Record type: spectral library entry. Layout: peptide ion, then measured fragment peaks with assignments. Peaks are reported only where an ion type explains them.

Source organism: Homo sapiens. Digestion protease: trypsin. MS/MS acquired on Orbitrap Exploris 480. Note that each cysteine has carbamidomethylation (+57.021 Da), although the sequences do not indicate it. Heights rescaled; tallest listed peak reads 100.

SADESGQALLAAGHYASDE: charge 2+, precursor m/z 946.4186
mz[110.071]=18 immonium H
mz[131.081]=44 a2
mz[136.076]=37 immonium Y
mz[148.060]=19 y1
mz[159.076]=47 b2
mz[195.087]=15 internal GH
mz[203.066]=11 internal SD
mz[217.082]=15 internal ES
mz[245.077]=50 y2-H2O
mz[256.092]=11 b3-H2O
mz[263.087]=14 y2
mz[266.125]=15 internal AGH
mz[273.119]=19 internal SGQ
mz[274.103]=73 b3
mz[316.113]=11 internal ADE
mz[332.108]=30 y3-H2O
mz[337.161]=19 internal AAGH
mz[344.155]=12 internal SGQA
mz[350.119]=13 y3
mz[358.150]=17 internal GHY
mz[375.151]=12 a4
mz[385.134]=16 b4-H2O
mz[403.145]=27 b4
mz[429.188]=29 internal AGHY
mz[490.178]=15 b5
mz[529.188]=10 b6-H2O
mz[584.219]=16 y5
mz[657.244]=15 b7-H2O
mz[675.257]=16 b7
mz[721.278]=38 y6
mz[728.283]=30 b8-H2O
mz[746.294]=40 b8
mz[778.299]=62 y7
mz[841.366]=12 b9-H2O
mz[849.336]=73 y8
mz[859.380]=16 b9
mz[902.356]=12 y9-H2O
mz[920.373]=100 y9
mz[1015.448]=11 y10-H2O
mz[1033.457]=84 y10
mz[1146.542]=62 y11
mz[1217.577]=54 y12
mz[1328.612]=10 y13-NH3
mz[1402.659]=31 y14
mz[1489.689]=26 y15
Confidence: 99%

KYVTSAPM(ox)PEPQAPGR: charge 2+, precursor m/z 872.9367
mz[136.076]=5 immonium Y
mz[175.118]=4 y1
mz[245.096]=7 internal PM(ox)
mz[263.139]=3 internal YV
mz[264.170]=4 a2
mz[274.155]=6 b2-H2O
mz[275.139]=4 b2-NH3
mz[292.165]=9 b2
mz[312.167]=4 y3-NH3
mz[329.193]=25 y3
mz[359.192]=6 internal VTSA
mz[363.239]=5 a3
mz[373.224]=6 b3-H2O
mz[374.204]=3 b3-NH3
mz[391.234]=20 b3
mz[400.230]=9 y4
mz[474.271]=7 b4-H2O
mz[492.282]=9 b4
mz[548.266]=10 y10(2+)
mz[561.303]=4 b5-H2O
mz[579.314]=8 b5
mz[622.356]=14 a6
mz[625.341]=43 y6
mz[632.340]=15 b6-H2O
mz[650.350]=45 b6
mz[830.440]=5 b8-CH4SO
mz[840.938]=40 prec-CH4SO(2+)
mz[851.436]=44 y8
mz[863.933]=6 prec-H2O(2+)
mz[894.436]=6 b8
mz[934.472]=4 y9-CH4SO
mz[998.473]=4 y9
mz[1031.526]=100 y10-CH4SO
mz[1056.537]=5 b10-CH4SO
mz[1077.516]=3 y10-H2O
mz[1078.504]=3 y10-NH3
mz[1095.525]=97 y10
mz[1102.563]=18 y11-CH4SO
mz[1120.535]=5 b10
mz[1166.562]=17 y11
mz[1189.595]=21 y12-CH4SO
mz[1253.593]=20 y12
mz[1290.643]=33 y13-CH4SO
mz[1352.685]=3 b13-CH4SO
mz[1354.642]=26 y13
mz[1389.711]=16 y14-CH4SO
mz[1416.675]=3 b13
mz[1453.709]=13 y14
mz[1552.776]=7 y15-CH4SO
mz[1616.777]=4 y15
Confidence: 99%